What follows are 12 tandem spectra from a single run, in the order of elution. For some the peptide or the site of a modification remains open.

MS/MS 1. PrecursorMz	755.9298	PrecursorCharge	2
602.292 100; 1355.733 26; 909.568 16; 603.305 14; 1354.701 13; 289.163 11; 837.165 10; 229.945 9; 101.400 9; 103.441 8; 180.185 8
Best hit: (+304.21)-GK(+304.21)DPSENR
Estimated confidence: very likely
Alternative assignments: n/a
Explained peaks:
y2	289.163
y5	602.292
b3	909.568

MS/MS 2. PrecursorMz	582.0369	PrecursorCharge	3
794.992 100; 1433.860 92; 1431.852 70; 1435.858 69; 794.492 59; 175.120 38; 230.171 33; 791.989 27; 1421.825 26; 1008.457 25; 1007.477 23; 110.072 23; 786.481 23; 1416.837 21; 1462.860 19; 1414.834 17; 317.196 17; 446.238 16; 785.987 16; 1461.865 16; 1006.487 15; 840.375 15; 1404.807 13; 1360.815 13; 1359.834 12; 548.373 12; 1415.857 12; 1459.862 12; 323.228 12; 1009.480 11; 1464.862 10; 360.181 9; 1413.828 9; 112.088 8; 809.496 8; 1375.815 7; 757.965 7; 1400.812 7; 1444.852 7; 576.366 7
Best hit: (+304.21)-K(+304.21)K(+304.21)EEAAR
Estimated confidence: very likely
Alternative assignments: n/a
Explained peaks:
imm R-NH3	112.088
y1	175.120
y3	317.196
y4	446.238
prec-NH3+++	576.366

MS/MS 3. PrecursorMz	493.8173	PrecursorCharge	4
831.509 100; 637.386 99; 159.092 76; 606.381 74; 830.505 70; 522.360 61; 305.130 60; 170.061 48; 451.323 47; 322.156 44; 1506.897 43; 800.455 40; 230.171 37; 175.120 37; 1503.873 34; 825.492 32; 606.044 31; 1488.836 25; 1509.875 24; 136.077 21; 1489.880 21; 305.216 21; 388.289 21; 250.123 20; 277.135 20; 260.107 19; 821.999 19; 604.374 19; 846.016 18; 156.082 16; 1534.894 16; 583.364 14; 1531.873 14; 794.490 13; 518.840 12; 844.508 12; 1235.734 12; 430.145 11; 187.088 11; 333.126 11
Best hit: (+304.21)-K(+304.21)GIEESLK(+304.21)R
Estimated confidence: very likely
Alternative assignments: n/a
Explained peaks:
y1	175.120
cleaved tag	305.216
b4++	518.840
b5++	583.364
y8	1235.734

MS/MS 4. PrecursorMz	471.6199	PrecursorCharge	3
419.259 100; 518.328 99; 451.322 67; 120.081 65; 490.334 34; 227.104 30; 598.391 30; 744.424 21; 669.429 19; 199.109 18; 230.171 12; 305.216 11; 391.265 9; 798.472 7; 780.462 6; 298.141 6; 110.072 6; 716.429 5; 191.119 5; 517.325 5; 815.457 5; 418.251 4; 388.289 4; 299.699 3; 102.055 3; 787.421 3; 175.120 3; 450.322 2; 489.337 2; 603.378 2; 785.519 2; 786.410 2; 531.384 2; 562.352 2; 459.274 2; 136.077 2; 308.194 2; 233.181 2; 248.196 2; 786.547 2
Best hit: (+304.21)-NVPEAFK(+304.21)
Estimated confidence: near certain
Alternative assignments: n/a
Explained peaks:
imm E	102.055
imm F	120.081
PE-CO internal	199.109
PE internal	227.104
PEA internal	298.141
y2++	299.699
cleaved tag	305.216
a1	391.265
b1	419.259
y1	451.322
a2	490.334
b2	518.328
y2	598.391
y3	669.429
a4	716.429
b4	744.424
y4-H2O	780.462
y4	798.472
b5	815.457

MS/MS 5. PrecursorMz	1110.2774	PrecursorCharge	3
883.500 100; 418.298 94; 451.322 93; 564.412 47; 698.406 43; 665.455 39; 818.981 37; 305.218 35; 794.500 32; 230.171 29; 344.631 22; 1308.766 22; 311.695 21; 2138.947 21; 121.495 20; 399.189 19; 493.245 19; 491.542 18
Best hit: (+304.21)-LK(+304.21)EAEESLQQQQQEQEETLK(+304.21)
Estimated confidence: very likely
Alternative assignments: n/a
Explained peaks:
cleaved tag	305.218
b1	418.298
y1	451.322
y2	564.412
y3	665.455
b7++	698.406
y4	794.500
b9++	818.981
b6	1308.766

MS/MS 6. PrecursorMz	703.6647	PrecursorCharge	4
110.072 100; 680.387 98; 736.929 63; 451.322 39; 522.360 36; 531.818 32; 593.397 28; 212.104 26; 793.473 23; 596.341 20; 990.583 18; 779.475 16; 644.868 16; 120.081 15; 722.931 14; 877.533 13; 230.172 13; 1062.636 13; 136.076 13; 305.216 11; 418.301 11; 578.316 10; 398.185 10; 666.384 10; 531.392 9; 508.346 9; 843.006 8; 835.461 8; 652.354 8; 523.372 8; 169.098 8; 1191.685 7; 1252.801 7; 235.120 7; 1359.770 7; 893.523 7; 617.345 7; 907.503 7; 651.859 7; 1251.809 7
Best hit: (+304.21)-RYILPDEPAIIVHPNWAAK(+304.21)
Estimated confidence: near certain
Alternative assignments: n/a
Explained peaks:
imm H	110.072
imm Y	136.076
PA internal	169.098
PN internal	212.104
HP internal	235.120
cleaved tag	305.216
PNW internal	398.185
y1	451.322
y2	522.360
b6++	531.818
y3	593.397
b7++	596.341
b8++	644.868
b9++	680.387
b10++	736.929
y4	779.475
b11++	793.473
b12++	843.006
y5	893.523
y6	990.583
b6	1062.636
b7	1191.685
b9	1359.770

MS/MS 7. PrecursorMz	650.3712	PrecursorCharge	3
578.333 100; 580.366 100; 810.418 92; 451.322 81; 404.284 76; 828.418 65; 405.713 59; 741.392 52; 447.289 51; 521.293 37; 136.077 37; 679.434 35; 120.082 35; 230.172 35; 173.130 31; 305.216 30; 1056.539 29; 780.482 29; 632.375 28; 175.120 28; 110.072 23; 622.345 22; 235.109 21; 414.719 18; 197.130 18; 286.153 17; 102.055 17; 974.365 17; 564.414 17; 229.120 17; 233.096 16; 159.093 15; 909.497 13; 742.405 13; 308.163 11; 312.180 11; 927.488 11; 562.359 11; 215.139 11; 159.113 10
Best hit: (+304.21)-AAMYSVEITVEK(+304.21)
Estimated confidence: near certain
Alternative assignments: n/a
Explained peaks:
imm E	102.055
imm Y	136.077
IT-H2O internal	197.130
IT internal	215.139
VE internal	229.120
cleaved tag	305.216
b2	447.289
y1	451.322
y2-H2O	562.359
b3	578.333
y2	580.366
y3	679.434
b4	741.392
y4	780.482
b5-H2O	810.418
b5	828.418
b6-H2O	909.497
b6	927.488
b7	1056.539

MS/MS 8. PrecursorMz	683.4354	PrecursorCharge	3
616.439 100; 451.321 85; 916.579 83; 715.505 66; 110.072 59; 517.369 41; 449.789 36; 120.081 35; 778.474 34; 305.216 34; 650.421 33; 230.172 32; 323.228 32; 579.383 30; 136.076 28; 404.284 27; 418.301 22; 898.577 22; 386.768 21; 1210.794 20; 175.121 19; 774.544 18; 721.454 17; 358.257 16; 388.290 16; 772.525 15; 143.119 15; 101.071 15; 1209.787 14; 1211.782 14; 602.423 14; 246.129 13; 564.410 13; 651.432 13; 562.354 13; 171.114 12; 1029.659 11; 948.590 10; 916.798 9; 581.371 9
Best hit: (+304.21)-VLVVGSGIAGLGAAQK(+304.21)
Estimated confidence: near certain
Alternative assignments: n/a
Explained peaks:
imm Q	101.071
GI-CO internal	143.119
GI internal	171.114
cleaved tag	305.216
b1	404.284
y1	451.321
b2	517.369
y2-NH3	562.354
y2	579.383
b3	616.439
y3	650.421
b4	715.505
y4	721.454
b5	772.525
y5	778.474
b7-H2O	898.577
b7	916.579
y7	948.590
b8	1029.659

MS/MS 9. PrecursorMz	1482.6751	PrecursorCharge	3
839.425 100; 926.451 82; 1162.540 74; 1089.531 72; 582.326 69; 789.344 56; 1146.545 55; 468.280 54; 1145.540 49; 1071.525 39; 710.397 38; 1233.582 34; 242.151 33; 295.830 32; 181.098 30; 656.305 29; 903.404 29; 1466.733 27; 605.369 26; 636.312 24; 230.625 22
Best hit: (+304.21)-YNQESYGSSGGYSQQANLGPTSDEFGQQPSGPTSFNNQI
Estimated confidence: toss-up
Alternative assignments: n/a
Explained peaks:
y2-H2O	242.151
b1	468.280
b2	582.326
b3	710.397
b4	839.425
y8-NH3	903.404
b5	926.451
b6-H2O	1071.525
b6	1089.531
b7	1146.545
b8	1233.582

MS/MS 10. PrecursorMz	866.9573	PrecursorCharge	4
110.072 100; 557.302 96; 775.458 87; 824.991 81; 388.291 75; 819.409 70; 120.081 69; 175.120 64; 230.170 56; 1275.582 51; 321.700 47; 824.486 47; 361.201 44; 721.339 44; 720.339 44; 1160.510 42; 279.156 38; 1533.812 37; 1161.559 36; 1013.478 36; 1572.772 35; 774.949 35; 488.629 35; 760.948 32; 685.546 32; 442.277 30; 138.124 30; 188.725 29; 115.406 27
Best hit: (+304.21)-HDIIGEFK(+304.21)VPMNTVDFGHVTEEWR
Estimated confidence: very likely
Alternative assignments: n/a
Explained peaks:
imm H	110.072
imm F	120.081
y1	175.120
b2++	279.156
y2	361.201
b1	442.277
b2	557.302
y5	720.339
b8++	774.949
y6	819.409
b9++	824.486
b9++ M+1	824.991
y8	1013.478
y10	1275.582

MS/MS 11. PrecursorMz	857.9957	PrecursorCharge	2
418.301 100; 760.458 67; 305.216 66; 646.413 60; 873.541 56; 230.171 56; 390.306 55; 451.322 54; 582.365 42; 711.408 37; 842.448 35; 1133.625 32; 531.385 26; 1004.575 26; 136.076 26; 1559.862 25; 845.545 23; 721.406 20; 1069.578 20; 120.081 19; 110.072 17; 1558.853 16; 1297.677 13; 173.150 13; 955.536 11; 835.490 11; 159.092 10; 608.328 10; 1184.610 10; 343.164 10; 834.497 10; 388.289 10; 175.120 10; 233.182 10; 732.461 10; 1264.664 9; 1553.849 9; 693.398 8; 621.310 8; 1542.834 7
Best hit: (+304.21)-ILDNLMEMK(+304.21)
Estimated confidence: near certain
Alternative assignments: n/a
Explained peaks:
cleaved tag	305.216
LDN internal	343.164
a1	390.306
b1	418.301
y1	451.322
b2	531.385
y2	582.365
b3	646.413
y3-H2O	693.398
y3	711.408
a4	732.461
b4	760.458
y4	842.448
a5	845.545
b5	873.541
y5	955.536
b6	1004.575
y6	1069.578
b7	1133.625
y7	1184.610
b8	1264.664
y8	1297.677

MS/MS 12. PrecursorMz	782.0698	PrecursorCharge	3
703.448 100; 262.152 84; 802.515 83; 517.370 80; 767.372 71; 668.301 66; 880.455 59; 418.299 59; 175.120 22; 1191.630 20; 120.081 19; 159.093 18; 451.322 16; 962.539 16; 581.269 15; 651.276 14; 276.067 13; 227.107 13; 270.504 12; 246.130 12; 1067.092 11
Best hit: (+304.21)-IVWVC(+57.02)DGGC(+57.02)LLVSGFDSR
Estimated confidence: near certain
Alternative assignments: n/a
Explained peaks:
imm F	120.081
imm W	159.093
y1	175.120
y2	262.152
C(+57.02)D internal	276.067
b1	418.299
b2	517.370
y5	581.269
y6-NH3	651.276
y6	668.301
b3	703.448
y7	767.372
b4	802.515
y8	880.455
b5	962.539
b8	1191.630

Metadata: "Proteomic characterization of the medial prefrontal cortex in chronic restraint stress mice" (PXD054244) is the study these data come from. The specimen is from Mus musculus. Sample details: material: medial prefrontal cortex. Protein cleavage by trypsin. The mass spectrometer was Orbitrap Fusion Lumos.